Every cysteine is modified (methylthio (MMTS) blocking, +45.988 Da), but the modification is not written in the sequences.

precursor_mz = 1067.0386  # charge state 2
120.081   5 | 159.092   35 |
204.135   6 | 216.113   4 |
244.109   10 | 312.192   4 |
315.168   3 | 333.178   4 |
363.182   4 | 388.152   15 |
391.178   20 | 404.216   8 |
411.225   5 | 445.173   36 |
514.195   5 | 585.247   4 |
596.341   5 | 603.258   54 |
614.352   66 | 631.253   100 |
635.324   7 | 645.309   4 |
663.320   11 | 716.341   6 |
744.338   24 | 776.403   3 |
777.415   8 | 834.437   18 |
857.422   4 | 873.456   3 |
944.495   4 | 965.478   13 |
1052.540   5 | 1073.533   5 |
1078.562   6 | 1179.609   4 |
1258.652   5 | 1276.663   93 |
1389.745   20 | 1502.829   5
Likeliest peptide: [-17.0265]-QEFGWIIPTLMGYPLAEGK - 99%
Modified residues: cyclisation to pyroglutamate on the N-terminus | Formula: C102H149N21O27S | Calculated monoisotopic mass: 2132.0652 Da | Precursor error: -1.2 ppm | Cleavages seen: 14 of 18 | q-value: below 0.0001 | Protein match: Carboxylesterase 1D (Ces1d, Q8VCT4) | Location: 352-370 | Residues whose order the peaks leave open: Q1-F3, P14-L15, G18-K19
Identified fragments:
- 120.081: F immonium
- 159.092: W immonium
- 204.135: y2
- 216.113: internal GW-CO
- 244.109: internal GW
- 312.192: internal IPT
- 315.168: y3-H2O
- 333.178: y3
- 388.152: b3
- 391.178: internal FGW
- 404.216: y4
- 411.225: internal PLAE
- 445.173: b4
- 596.341: y6-H2O
- 603.258: a5
- 614.352: y6
- 631.253: b5
- 663.320: internal PTLMGY
- 716.341: a6
- 744.338: b6
- 777.415: y7
- 834.437: y8
- 857.422: b7
- 965.478: y9
- 1078.562: y10
- 1179.609: y11
- 1258.652: y12-H2O
- 1276.663: y12
- 1389.745: y13
- 1502.829: y14

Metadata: The sample analysed here came from Mus musculus. Enzyme: trypsin. The fragmentation method was HCD, and the measurements were made on Orbitrap Fusion ETD.